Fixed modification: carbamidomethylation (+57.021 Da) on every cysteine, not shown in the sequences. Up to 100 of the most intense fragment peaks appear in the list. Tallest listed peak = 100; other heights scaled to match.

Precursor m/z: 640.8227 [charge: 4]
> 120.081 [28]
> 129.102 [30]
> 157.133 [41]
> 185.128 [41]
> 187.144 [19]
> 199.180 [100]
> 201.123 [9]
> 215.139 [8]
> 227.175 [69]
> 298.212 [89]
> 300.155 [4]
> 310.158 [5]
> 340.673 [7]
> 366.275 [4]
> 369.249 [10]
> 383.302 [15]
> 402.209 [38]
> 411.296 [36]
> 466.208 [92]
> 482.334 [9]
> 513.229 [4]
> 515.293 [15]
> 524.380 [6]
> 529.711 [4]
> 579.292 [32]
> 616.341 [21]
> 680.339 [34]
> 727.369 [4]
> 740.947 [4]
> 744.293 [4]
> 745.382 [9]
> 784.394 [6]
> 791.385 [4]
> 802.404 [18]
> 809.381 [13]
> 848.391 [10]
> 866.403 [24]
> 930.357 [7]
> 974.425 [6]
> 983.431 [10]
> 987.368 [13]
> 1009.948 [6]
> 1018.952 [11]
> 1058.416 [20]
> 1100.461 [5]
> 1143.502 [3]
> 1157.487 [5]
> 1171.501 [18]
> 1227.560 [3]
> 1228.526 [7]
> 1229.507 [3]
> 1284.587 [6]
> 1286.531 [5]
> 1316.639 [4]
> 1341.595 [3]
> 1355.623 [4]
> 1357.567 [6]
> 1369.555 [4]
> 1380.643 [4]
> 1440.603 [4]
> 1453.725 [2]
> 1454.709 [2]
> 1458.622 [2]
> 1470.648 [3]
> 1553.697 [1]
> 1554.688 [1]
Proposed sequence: LIALLAN(deam)GEFHSGEQLGETLGM(ox)SR
Est. probability: 0.90
Other possibilities: none
Elemental formula: C110H178N30O38S | Monoisotopic mass: 2559.2639 Da | Matched intensity: 80% | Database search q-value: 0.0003 | Organism: Escherichia coli | Observed mass: 2559.262 Da
Fragment matches:
199.180  a2
466.208  y4
298.212  b3
227.175  b2
185.128  internal-IA
157.133  internal-IA-CO
402.209  y4-CH4SO
411.296  b4
680.339  y6
579.292  y5
120.081  immonium F
866.403  y8
616.341  y6-CH4SO
187.144  internal-TL-CO
802.404  y8-CH4SO
515.293  y5-CH4SO
383.302  a4
809.381  y7
1018.952  y19²⁺
848.391  y8-H2O
369.249  internal-ALLA
983.431  y18²⁺
745.382  y7-CH4SO
215.139  internal-TL
340.673  y6²⁺
524.380  b5
974.425  y18-H2O²⁺
1009.948  y19-H2O²⁺
1380.643  y13
727.369  b14²⁺
300.155  internal-LAN(deam)
1316.639  y13-CH4SO
1453.725  b14

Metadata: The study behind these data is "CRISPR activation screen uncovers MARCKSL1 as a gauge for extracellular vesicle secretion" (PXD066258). The analysed material came from Homo sapiens. The proteins were cleaved with trypsin. Method used for fragmentation: HCD.